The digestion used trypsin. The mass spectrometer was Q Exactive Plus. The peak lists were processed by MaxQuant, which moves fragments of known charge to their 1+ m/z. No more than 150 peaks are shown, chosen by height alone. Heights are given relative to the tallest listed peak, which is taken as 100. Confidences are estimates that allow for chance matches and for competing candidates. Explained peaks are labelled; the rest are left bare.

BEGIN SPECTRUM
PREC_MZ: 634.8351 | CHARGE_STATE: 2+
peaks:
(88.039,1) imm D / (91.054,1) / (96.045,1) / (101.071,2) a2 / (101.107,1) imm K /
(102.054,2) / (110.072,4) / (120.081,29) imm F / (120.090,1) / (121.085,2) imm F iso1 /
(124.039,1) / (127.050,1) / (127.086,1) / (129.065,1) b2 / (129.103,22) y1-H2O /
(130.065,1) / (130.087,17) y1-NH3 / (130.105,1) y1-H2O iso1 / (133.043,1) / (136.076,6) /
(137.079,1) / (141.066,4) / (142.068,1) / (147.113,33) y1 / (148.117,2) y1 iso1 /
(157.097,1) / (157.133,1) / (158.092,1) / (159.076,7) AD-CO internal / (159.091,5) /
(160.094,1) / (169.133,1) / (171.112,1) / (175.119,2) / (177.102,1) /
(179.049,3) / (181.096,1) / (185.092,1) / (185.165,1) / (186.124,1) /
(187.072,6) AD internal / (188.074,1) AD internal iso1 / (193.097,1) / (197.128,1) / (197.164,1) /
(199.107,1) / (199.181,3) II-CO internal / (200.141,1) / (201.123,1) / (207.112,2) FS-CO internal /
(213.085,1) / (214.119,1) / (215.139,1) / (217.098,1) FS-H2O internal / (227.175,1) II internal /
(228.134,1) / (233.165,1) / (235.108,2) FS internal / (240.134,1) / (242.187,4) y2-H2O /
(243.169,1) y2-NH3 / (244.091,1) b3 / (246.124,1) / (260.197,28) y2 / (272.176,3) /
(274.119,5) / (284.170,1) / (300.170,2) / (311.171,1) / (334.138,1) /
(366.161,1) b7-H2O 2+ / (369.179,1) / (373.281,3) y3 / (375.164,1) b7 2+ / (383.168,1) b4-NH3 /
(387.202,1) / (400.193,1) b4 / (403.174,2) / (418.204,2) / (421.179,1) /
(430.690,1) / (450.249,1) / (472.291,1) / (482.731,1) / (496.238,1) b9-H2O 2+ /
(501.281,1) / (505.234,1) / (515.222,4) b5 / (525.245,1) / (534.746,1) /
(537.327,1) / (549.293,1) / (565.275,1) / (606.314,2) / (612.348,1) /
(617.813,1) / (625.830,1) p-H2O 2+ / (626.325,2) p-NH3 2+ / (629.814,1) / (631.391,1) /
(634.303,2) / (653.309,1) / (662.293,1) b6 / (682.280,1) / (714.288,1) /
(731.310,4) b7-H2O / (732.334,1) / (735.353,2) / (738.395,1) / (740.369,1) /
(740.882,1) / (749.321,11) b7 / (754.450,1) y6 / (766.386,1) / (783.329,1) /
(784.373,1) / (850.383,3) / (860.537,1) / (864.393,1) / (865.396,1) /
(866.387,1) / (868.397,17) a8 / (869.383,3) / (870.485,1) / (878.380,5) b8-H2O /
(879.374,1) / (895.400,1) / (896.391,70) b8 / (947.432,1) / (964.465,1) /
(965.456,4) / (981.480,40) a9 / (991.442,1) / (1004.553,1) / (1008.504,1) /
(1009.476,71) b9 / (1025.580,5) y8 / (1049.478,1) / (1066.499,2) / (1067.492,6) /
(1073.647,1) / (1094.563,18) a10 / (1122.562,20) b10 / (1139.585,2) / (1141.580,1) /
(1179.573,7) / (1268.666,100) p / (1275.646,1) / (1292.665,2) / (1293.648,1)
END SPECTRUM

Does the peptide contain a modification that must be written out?
No, none to report.

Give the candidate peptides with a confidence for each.
GADRDFSFIIK
Certainty: 99%

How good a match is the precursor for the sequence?
From the calculated m/z, 634.8353, an error of -0.3 ppm follows.

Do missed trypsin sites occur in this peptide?
1 missed, following R4.

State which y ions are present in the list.
y1, y2, y3, y6 and y8.

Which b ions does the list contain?
b2, b3, b4, b5, b6, b7, b8, b9 and b10.